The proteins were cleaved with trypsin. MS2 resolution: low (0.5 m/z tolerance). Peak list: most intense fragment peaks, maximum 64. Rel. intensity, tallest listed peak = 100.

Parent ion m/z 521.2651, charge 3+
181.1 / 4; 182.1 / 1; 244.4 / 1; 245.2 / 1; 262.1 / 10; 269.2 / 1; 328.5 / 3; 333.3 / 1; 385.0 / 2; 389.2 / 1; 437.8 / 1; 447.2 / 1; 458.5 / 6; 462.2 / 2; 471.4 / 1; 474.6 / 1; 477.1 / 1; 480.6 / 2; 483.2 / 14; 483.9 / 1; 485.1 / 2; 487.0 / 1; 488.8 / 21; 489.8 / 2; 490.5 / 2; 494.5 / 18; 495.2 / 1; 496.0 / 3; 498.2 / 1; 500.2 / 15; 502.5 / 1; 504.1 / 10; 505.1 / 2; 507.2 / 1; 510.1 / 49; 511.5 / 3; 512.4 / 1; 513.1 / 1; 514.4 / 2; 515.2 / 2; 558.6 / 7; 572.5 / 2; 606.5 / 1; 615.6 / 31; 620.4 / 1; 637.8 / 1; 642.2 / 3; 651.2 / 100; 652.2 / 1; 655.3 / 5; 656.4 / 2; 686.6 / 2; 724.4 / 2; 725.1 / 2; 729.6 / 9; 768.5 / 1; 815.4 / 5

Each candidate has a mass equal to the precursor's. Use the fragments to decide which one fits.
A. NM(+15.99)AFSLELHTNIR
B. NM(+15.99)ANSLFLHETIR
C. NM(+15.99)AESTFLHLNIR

B, which is NM(+15.99)ANSLFLHETIR. Ion types: b and y; matched: 8 for A, 15 for B and 10 for C.

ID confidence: 0.99
Peak identities:
262.1 b2
328.5 y5 2+
385.0 y6 2+
458.5 y7 2+
500.2 y4-H2O
558.6 y9 2+
615.6 y10 2+
651.2 y11 2+
655.3 y5
656.4 y5 isotope